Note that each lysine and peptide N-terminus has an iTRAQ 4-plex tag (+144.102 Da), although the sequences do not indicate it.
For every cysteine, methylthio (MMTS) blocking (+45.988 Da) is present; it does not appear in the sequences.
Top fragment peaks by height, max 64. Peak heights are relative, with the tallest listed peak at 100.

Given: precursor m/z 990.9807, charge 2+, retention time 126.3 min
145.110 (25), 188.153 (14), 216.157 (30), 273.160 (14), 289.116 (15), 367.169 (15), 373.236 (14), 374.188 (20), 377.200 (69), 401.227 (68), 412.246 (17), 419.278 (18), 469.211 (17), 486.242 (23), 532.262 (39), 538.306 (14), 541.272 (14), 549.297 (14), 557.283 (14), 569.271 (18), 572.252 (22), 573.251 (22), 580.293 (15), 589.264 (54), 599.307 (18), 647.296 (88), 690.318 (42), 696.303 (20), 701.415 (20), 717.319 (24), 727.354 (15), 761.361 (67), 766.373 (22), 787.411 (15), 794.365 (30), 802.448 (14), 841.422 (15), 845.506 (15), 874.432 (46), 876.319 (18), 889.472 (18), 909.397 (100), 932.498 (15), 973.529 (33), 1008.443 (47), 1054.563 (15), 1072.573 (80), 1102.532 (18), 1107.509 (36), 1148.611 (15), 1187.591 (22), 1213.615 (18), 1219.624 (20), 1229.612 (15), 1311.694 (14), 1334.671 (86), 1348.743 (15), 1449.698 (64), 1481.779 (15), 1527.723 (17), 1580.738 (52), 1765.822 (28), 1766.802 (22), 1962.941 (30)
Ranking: {"AGQMDFDVVIATPDAMR": 0.99}
Mods: only the fixed ones; Elemental formula: C82[13C]3H137N22[15N]O27S2; Theoretical neutral mass: 1979.9567 Da; Backbone bonds with an ion: 11 of 16; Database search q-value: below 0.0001; Species: Acidithiobacillus ferrooxidans; Order not shown by the fragments: G2-Q3, T12-D14, A15-R17
Peak assignments:
145.110 25 cleaved tag
188.153 14 a1
216.157 30 ?
273.160 14 ?
289.116 15 ?
367.169 15 ?
373.236 14 a3
374.188 20 ?
377.200 69 y3
401.227 68 b3
412.246 17 ?
419.278 18 ?
469.211 17 ?
486.242 23 ?
532.262 39 b4
538.306 14 ?
541.272 14 ?
549.297 14 ?
557.283 14 ?
569.271 18 ?
572.252 22 y5-NH3
573.251 22 ?
580.293 15 ?
589.264 54 ?
599.307 18 ?
647.296 88 b5
690.318 42 y6
696.303 20 ?
701.415 20 ?
717.319 24 ?
727.354 15 ?
761.361 67 y7
766.373 22 ?
787.411 15 ?
794.365 30 b6
802.448 14 ?
841.422 15 ?
845.506 15 ?
874.432 46 y8
876.319 18 ?
889.472 18 ?
909.397 100 b7
932.498 15 ?
973.529 33 y9
1008.443 47 b8
1054.563 15 y10-H2O
1072.573 80 y10
1102.532 18 ?
1107.509 36 b9
1148.611 15 ?
1187.591 22 y11
1213.615 18 ?
1219.624 20 ?
1229.612 15 ?
1311.694 14 ?
1334.671 86 y12
1348.743 15 ?
1449.698 64 y13
1481.779 15 ?
1527.723 17 ?
1580.738 52 y14
1765.822 28 y16
1766.802 22 ?
1962.941 30 ?

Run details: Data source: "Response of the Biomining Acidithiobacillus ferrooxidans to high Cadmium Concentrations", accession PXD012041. The specimen is from Acidithiobacillus ferrooxidans ATCC 53993. Sample conditions: strain: ATCC 53993; material: cells; itraq mix: control (114), adapted to 100 mM CdSO4 (115), 60 min shock in 75 mM CdSO4 (116). Cleavage enzyme: trypsin. Measured on TripleTOF 5600.